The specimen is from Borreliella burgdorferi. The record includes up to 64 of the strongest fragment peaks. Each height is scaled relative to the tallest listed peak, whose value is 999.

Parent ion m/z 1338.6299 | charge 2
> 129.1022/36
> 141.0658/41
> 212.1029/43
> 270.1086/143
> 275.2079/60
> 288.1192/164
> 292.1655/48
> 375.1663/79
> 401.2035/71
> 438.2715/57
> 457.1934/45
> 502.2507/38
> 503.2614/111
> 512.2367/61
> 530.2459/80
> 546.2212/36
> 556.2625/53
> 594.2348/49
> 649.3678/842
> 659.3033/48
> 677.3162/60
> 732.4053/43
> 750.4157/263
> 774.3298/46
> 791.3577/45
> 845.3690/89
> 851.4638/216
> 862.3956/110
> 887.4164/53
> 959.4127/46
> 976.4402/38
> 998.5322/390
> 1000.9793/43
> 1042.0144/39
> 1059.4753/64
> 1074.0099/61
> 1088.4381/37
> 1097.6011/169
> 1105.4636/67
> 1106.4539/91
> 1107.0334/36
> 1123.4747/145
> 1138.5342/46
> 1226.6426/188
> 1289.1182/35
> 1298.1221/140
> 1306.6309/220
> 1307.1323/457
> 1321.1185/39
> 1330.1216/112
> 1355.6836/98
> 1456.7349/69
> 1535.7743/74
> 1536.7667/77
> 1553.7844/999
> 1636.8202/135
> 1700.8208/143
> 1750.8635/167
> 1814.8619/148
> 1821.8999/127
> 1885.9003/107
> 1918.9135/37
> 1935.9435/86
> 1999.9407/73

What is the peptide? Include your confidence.
GTEIEFNANM(+15.99)PTEEVFTTPNYKK, 99%

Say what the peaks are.
129.1022 -> y1-H2O, 141.0658 -> b2-H2O, 212.1029 -> internal PN, 270.1086 -> b3-H2O, 275.2079 -> y2, 288.1192 -> b3, 292.1655 -> internal YK, 375.1663 -> internal PNY, 401.2035 -> b4, 438.2715 -> y3, 457.1934 -> internal PTEE, 502.2507 -> a5, 503.2614 -> internal PNYK, 512.2367 -> b5-H2O, 530.2459 -> b5, 556.2625 -> internal PTEEV, 649.3678 -> y5, 659.3033 -> b6-H2O, 677.3162 -> b6, 732.4053 -> y6-H2O, 750.4157 -> y6, 774.3298 -> b7-NH3, 791.3577 -> b7, 845.3690 -> b8-NH3, 851.4638 -> y7, 862.3956 -> b8, 959.4127 -> b9-NH3, 976.4402 -> b9, 998.5322 -> y8, 1042.0144 -> y18-CH4SO^2+, 1059.4753 -> b10-CH4SO, 1074.0099 -> y18^2+, 1097.6011 -> y9, 1105.4636 -> b10-H2O, 1106.4539 -> b10-NH3, 1123.4747 -> b10, 1138.5342 -> y19^2+, 1226.6426 -> y10, 1306.6309 -> precursor-CH4SO^2+, 1307.1323 -> precursor-CH4SO^2+ 13C, 1330.1216 -> precursor-NH3^2+, 1355.6836 -> y11, 1456.7349 -> y12, 1535.7743 -> y13-H2O, 1536.7667 -> y13-NH3, 1553.7844 -> y13, 1636.8202 -> y14-CH4SO, 1700.8208 -> y14, 1750.8635 -> y15-CH4SO, 1814.8619 -> y15, 1821.8999 -> y16-CH4SO, 1885.9003 -> y16, 1935.9435 -> y17-CH4SO, 1999.9407 -> y17

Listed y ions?
y2, y3, y5, y6, y7, y8, y9, y10, y11, y12, y13, y14, y15, y16, y17, y18 and y19.

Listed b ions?
b3, b4, b5, b6, b7, b8, b9 and b10.